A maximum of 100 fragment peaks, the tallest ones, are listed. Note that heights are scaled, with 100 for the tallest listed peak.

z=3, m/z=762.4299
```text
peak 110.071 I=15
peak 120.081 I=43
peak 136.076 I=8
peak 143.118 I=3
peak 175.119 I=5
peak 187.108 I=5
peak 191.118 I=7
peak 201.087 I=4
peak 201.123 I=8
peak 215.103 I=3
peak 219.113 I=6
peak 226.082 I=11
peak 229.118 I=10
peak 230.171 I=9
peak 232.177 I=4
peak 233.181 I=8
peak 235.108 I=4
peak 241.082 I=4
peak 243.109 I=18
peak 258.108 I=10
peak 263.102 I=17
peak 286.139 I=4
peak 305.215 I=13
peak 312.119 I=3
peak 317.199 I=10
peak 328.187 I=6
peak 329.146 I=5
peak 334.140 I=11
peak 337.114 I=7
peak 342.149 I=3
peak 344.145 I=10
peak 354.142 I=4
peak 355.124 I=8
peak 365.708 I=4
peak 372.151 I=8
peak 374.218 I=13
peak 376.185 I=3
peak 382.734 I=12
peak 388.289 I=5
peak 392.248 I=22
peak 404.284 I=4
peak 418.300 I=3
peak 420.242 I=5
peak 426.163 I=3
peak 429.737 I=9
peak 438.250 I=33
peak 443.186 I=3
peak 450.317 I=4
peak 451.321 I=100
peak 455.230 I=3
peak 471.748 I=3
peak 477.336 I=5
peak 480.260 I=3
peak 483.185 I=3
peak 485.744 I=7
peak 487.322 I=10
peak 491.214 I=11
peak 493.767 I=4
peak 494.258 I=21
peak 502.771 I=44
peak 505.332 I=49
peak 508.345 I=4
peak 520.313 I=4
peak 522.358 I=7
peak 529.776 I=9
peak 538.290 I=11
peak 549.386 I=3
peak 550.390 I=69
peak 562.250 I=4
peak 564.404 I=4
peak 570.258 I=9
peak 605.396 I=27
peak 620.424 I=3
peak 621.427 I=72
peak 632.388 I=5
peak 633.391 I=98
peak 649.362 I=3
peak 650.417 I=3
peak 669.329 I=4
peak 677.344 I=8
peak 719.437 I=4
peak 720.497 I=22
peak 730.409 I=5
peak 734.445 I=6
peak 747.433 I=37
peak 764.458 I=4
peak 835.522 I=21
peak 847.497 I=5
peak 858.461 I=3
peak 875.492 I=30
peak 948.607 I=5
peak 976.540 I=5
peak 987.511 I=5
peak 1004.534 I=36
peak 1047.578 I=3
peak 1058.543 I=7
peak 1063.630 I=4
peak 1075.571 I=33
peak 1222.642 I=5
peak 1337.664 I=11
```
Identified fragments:
immonium F	120.081
internal-DV-CO	187.108
internal-AF-CO	191.118
internal-EA	201.087
internal-DL-CO	201.123
internal-DV	215.103
internal-AF	219.113
internal-DL	229.118
internal-FD-CO	235.108
internal-QN	243.109
internal-QE	258.108
internal-FD	263.102
internal-DVA	286.139
tag ion	305.215
internal-LDV	328.187
internal-QEA	329.146
internal-AFD	334.140
internal-DLD	344.145
internal-NQE-H2O	354.142
internal-NQE	372.151
internal-FDL	376.185
b1	392.248
y1	451.321
a2	477.336
b2-H2O	487.322
internal-FDLD	491.214
b2	505.332
y2	550.390
a3	605.396
y3	621.427
b3	633.391
a4	719.437
y4	720.497
b4-NH3	730.409
b4	747.433
y5	835.522
a5	847.497
b5-NH3	858.461
b5	875.492
y6	948.607
a6	976.540
b6-NH3	987.511
b6	1004.534
a7	1047.578
b7-NH3	1058.543
y7	1063.630
b7	1075.571
b8	1222.642
b9	1337.664
Sequences that fit: {"(tmtpro)-SIQNQEAFDLDVAVK(tmtpro)": "confident"}
Modified residues: a TMTpro tag on the N-terminus and a TMTpro tag on K15; Theoretical neutral mass: 2284.2560 Da; Bond coverage: 14 of 14; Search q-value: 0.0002; Source protein: CD109 antigen (CD109, Q6YHK3); Position in protein: 1274-1288; Species: Homo sapiens; Measured neutral mass: 2284.268 Da; Order not fixed by the main ion series: none

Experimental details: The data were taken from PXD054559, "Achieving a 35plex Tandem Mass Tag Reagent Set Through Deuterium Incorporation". In terms of species, the sample is from Homo sapiens. Sample details: material: cells. Digestion was done with trypsin. The method of fragmentation was HCD.